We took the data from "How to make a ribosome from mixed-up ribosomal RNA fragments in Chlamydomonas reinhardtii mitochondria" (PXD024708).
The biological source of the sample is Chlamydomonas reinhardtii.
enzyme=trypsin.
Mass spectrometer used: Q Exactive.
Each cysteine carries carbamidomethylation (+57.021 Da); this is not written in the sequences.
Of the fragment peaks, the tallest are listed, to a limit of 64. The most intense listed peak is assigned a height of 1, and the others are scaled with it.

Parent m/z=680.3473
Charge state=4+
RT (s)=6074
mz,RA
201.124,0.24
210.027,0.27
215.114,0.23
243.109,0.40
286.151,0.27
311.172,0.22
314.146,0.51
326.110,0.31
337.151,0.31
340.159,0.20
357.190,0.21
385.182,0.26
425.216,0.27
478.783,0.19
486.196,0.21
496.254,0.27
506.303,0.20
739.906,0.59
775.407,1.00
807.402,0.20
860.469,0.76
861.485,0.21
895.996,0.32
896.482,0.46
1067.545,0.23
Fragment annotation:
ion	m/z
y9++	478.78
y14++	739.91
y15++ +A	775.41
y17++ +GL	860.47
y18++ +A	896.00
y23++	1067.55
b2 +SL	201.12
b6-H2O	425.22
b7-H2O	496.25
int(GGGA)	243.11
Peptide call: SLGGGAAAGGGGDAGLAAAQHDAVAAAELRR
Confidence: uncertain